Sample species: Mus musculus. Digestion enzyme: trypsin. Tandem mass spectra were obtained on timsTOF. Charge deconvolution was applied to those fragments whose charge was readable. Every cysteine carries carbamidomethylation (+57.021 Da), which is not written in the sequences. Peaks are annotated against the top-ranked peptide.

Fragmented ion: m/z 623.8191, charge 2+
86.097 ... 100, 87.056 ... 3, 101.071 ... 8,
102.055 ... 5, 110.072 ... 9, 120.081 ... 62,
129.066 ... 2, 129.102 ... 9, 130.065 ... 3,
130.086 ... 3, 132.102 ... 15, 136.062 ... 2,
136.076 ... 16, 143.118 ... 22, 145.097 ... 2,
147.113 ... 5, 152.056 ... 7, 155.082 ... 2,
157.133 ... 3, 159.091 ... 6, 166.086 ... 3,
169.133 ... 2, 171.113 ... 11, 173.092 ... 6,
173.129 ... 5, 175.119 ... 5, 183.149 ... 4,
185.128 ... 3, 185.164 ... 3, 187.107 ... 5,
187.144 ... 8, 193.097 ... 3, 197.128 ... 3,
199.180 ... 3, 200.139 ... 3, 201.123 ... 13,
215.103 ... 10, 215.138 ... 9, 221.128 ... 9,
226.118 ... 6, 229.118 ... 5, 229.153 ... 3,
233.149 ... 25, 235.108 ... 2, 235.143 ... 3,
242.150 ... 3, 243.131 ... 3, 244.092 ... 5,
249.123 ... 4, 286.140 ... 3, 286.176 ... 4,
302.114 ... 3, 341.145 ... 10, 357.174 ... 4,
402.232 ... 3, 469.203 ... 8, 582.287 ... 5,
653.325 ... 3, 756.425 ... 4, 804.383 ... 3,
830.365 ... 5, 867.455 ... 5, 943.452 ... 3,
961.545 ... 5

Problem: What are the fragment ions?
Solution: 132.102 [y1]; 233.149 [y2]; 215.103 [b2]; 830.365 [b7]; 943.452 [b8]; 215.138 [y2-H2O]; 286.176 [y3-H2O]; 867.455 [y8-H2O]; 187.107 [a2]; 145.097 [internal-AT-CO]; 155.082 [internal-AT-H2O]; 157.133 [internal-LA-CO]; 173.092 [internal-AT]; 185.128 [internal-LA]; 226.118 [internal-PQ]; 242.150 [internal-QL]; 244.092 [internal-QD]; 341.145 [internal-PQD]; 357.174 [internal-DQL]; 469.203 [internal-PQDQ]; 582.287 [internal-PQDQL]; 653.325 [internal-PQDQLA]; 86.097 [imm L/I]; 101.071 [imm Q]; 120.081 [imm F]

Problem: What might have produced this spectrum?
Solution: VDFPQDQLATL
Conf.: firm, 99%